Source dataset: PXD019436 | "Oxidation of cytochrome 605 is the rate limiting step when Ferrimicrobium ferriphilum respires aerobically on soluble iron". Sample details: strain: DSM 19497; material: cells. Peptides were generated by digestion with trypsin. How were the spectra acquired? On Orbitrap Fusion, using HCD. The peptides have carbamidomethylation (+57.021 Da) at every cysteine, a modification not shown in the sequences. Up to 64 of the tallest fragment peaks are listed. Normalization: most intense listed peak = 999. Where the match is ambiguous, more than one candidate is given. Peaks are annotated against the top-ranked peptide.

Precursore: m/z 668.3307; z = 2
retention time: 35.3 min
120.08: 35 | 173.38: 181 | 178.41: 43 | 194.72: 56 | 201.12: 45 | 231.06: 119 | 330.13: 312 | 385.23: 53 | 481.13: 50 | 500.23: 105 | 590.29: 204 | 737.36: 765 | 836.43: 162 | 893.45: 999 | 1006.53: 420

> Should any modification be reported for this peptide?
None.

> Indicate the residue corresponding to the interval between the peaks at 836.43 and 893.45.
Spacing 57.02 -> glycine (G), residue mass 57.02.

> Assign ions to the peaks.
  893.45 y8
  737.36 y6
  1006.53 y9
  330.13 b3
  590.29 y5
  836.43 y7
  231.06 b2
  500.23 b5
  120.08 Imm-F

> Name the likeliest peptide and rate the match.
DDVLGVFGQTER (99%)

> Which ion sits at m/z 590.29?
The identity of the m/z 590.29 peak is y5: the last 5 residues (GQTER), charge 1+.

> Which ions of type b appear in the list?
b2, b3 and b5.

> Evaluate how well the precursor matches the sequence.
By calculation the m/z is 668.3306, which means an error of +0.2 ppm.